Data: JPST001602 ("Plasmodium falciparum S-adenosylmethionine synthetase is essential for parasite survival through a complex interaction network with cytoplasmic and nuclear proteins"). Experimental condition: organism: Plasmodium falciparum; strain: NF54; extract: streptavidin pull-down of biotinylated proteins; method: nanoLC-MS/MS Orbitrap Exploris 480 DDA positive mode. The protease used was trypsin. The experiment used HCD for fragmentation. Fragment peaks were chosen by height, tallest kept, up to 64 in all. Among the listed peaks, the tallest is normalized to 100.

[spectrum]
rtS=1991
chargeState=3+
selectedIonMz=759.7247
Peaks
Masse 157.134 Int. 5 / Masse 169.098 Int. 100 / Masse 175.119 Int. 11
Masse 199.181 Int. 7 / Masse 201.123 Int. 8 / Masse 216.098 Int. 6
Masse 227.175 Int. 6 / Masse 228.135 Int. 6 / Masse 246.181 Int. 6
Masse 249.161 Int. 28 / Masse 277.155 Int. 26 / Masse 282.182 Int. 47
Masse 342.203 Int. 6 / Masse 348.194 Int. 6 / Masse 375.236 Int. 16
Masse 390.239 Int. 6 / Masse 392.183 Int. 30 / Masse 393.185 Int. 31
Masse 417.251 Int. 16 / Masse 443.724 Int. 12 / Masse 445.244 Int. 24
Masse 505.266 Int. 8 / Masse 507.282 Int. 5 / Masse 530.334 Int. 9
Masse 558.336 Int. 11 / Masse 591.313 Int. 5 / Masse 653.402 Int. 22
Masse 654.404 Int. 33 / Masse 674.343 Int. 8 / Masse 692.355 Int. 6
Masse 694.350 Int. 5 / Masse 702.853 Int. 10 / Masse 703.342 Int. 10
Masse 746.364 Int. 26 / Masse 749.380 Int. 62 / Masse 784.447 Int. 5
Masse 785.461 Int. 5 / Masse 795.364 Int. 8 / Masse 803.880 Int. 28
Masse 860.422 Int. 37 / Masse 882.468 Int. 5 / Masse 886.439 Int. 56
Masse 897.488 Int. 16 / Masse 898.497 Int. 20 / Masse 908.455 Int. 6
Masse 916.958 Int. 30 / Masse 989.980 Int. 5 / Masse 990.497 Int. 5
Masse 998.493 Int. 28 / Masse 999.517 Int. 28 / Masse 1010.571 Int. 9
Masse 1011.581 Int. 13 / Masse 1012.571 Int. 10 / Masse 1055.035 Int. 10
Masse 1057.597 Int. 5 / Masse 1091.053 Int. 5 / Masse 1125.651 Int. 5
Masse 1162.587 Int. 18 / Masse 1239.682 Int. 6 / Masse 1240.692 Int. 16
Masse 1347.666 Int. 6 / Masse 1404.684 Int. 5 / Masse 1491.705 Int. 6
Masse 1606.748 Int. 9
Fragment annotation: {"175.119": "y1", "375.236": "y3", "591.313": "y5", "692.355": "y6", "749.380": "y7", "886.439": "y8", "443.724": "y8^2+", "999.517": "y9", "1162.587": "y10", "1347.666": "y12", "674.343": "y12^2+", "1404.684": "y13", "702.853": "y13^2+", "1491.705": "y14", "746.364": "y14^2+", "1606.748": "y15", "803.880": "y15^2+", "860.422": "y16^2+", "916.958": "y17^2+", "998.493": "y18^2+", "1055.035": "y19^2+", "169.098": "b2", "282.182": "b3", "445.244": "b4", "558.336": "b5", "795.364": "y15-17^2+", "908.455": "y17-17^2+", "989.980": "y18-17^2+", "653.402": "b6-18", "417.251": "a4", "530.334": "a5", "199.181": "internal LL-28", "201.123": "internal VT", "227.175": "internal LL", "249.161": "internal IY-28", "277.155": "internal IY", "342.203": "internal LLD", "348.194": "internal AIY", "390.239": "internal IYL", "505.266": "internal YLLD"}
Assignment: PAIYLLDSGGQYLHGTTDVTR
Match confidence: 99%
Molecular formula: C101H157N27O33
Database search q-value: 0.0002
Neutral mass: 2276.152 Da
Residues whose order the peaks leave open: P1-A2, G10-Q11, T17-D18, V19-T20